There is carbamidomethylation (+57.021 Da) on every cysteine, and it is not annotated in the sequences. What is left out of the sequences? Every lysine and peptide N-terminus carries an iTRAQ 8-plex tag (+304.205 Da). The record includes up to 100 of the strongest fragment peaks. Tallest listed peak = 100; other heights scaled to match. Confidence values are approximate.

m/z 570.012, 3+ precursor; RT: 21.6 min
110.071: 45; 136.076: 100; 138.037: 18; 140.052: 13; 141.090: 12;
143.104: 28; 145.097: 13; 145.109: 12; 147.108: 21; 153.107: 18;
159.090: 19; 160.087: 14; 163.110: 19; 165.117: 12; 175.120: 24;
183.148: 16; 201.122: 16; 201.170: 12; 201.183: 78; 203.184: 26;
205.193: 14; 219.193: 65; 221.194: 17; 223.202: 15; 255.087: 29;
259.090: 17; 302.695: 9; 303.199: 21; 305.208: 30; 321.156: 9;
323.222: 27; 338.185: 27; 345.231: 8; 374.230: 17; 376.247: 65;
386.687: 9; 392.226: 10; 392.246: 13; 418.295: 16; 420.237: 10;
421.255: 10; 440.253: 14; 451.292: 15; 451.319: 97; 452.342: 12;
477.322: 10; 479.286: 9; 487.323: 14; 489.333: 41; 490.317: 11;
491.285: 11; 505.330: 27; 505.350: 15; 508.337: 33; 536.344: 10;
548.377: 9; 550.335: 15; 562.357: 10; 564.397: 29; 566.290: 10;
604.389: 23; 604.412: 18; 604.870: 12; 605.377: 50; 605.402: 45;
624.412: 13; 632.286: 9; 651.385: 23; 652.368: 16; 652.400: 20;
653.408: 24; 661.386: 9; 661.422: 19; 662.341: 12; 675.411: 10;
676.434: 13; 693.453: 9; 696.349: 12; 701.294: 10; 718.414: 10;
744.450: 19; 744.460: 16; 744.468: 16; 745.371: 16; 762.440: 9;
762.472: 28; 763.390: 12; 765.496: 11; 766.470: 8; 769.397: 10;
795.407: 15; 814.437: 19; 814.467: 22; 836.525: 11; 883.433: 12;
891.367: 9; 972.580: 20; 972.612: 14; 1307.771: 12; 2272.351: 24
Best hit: SLVGTPLMPGK
Est. probability: 0.99
Runners-up: none
Mods: only the fixed ones; Theoretical neutral mass: 1707.0214 Da; Explained intensity: 17%; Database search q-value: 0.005; Stretches of unproven order: P6-L7
Peak labels:
| m/z | ion |
|---|---|
| 451.319 | y1 |
| 605.402 | y3 |
| 508.337 | y2 |
| 762.472 | b5 |
| 505.330 | b2 |
| 604.389 | b3 |
| 303.199 | y3^2 |
| 661.422 | b4 |
| 744.460 | b5-H2O |
| 487.323 | b2-H2O |
| 972.612 | b7 |
| 392.246 | b1 |

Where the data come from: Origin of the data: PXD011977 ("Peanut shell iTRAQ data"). Organism: Arachis hypogaea. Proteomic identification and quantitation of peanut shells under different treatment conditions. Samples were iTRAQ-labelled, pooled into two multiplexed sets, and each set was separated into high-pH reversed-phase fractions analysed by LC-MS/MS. Sample conditions: run type: fraction series; material: shell; extract: high-pH reversed-phase peptide fraction; itraq channels: mixed treatment conditions. Protease: trypsin. The instrument was TripleTOF 5600.